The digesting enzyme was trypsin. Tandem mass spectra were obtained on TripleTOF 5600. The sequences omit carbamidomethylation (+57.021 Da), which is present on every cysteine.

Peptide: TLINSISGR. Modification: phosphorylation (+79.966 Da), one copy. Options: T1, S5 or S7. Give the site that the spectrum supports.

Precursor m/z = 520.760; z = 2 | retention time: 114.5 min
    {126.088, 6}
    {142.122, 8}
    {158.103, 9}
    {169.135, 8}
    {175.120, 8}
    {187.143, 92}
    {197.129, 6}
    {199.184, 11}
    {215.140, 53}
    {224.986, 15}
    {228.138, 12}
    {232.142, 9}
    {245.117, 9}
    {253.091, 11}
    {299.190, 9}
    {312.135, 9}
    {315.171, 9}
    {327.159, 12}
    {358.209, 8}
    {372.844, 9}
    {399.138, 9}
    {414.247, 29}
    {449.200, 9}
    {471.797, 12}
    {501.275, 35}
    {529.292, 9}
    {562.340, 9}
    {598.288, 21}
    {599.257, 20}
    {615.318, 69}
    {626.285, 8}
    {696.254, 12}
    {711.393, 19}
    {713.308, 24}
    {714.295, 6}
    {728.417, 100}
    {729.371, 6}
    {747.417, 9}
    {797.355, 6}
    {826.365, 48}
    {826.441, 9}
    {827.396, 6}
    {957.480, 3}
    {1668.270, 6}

Ion(s) y3 at 399.138 and b5 at 529.292: match for S7, no match for S5. Supporting ion data: b2 at 215.140, y5 at 599.257 and y6 at 713.308. Fit: S7, not T1. Answer: S7 (TLINSIS[Phospho]GR).

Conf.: 0.98
Identified fragments: 175.12 y1 | 232.14 y2 | 399.14 y3 | 599.26 y5 | 713.31 y6 | 215.14 b2 | 529.29 b5 | 414.25 y4-H3PO4 | 501.28 y5-H3PO4 | 615.32 y6-H3PO4 | 728.42 y7-H3PO4 | 197.13 b2-H2O | 711.39 b7-H3PO4 | 187.14 a2